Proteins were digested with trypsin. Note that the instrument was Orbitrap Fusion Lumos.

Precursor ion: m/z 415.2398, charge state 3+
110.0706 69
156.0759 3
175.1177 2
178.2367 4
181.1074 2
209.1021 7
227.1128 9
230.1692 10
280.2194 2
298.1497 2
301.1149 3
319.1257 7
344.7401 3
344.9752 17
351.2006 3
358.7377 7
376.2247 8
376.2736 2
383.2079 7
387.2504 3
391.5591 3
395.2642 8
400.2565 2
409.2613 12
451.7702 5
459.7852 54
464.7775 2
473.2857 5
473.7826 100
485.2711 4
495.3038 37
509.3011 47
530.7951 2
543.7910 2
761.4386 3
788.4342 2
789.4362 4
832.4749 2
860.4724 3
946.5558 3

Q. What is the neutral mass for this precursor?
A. 1242.698 Da [(m/z − 1.00728) × 3].

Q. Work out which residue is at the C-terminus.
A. Alanine (A).

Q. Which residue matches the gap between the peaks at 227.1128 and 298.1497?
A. Spacing 71.0369 -> alanine (A), residue mass 71.0371.

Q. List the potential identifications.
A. [+229.1629]-K[+229.1629]ETEAHA (fairly high, 90%)

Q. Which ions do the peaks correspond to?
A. {"y2": 227.11, "y3": 298.15, "b2++": 358.74, "b3++": 409.26, "b4": 946.56, "b4++": 473.78, "b5++": 509.30, "y2-H2O": 209.10, "b3-H2O++": 400.26, "b4-H2O++": 464.78, "H immonium": 110.07, "whole tag": 230.17}

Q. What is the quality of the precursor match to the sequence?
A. +0.1 ppm, based on a calculated m/z of 415.2397.

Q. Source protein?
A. Carbonic anhydrase (CA12, A0ABI7ZJ38), residues 348 to 354.